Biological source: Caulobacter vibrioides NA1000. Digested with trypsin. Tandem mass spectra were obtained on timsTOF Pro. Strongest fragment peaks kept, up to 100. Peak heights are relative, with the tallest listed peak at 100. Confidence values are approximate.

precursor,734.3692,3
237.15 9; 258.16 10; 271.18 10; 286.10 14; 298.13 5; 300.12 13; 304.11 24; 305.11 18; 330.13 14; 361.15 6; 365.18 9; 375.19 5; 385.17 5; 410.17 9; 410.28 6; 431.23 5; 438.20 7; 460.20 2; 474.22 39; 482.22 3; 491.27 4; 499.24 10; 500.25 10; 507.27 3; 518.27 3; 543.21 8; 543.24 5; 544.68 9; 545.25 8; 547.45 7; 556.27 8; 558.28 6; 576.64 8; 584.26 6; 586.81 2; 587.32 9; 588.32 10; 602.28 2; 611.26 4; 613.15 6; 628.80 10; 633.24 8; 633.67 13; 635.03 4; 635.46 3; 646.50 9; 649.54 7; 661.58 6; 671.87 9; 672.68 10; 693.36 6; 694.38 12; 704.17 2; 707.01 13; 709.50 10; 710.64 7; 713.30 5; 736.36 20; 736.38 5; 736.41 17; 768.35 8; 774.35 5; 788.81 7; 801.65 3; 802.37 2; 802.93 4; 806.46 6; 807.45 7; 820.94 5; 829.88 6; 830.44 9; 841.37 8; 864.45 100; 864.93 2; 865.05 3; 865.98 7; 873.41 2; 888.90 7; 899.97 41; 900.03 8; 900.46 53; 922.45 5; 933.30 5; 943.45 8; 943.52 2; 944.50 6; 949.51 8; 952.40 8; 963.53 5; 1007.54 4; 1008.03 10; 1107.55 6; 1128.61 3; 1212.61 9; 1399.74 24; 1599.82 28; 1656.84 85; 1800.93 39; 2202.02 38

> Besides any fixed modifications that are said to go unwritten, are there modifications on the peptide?
No, nothing to report.

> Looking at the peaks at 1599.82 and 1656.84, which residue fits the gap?
With a residue mass of 57.02, glycine (G) matches the gap of 57.02.

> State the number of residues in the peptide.
It has 22 residues.

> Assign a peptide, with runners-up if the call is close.
1) STDVAAGEAGGITQHIGAYQVR [0.99]

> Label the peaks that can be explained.
y17++ 864.45
y16 1656.84
y18++ 899.97
b5 474.22
y15 1599.82
y13 1399.74
b3 304.11
b3-H2O 286.10
y12++ 671.87
b6 545.25
y19++ 949.51
b10-H2O 841.37
b7-H2O 584.26
y6 693.36
y7 806.46
b4-H2O 385.17
b8-H2O 713.30
b7 602.28
y8 943.52
y10++ 586.81
b9 802.37

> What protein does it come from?
Translation initiation factor IF-2 (infB, Q9AC25), residues 529 to 550.

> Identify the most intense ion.
That's y17++ at m/z 864.45, in other words the last 17 residues (AGEAGGITQHIGAYQVR), charge 2+.

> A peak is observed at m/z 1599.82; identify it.
The peak at m/z 1599.82 is assigned to y15, which represents the last 15 residues (EAGGITQHIGAYQVR), charge 1+.

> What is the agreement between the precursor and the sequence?
Theoretical m/z = 734.3697, thus error = -0.7 ppm.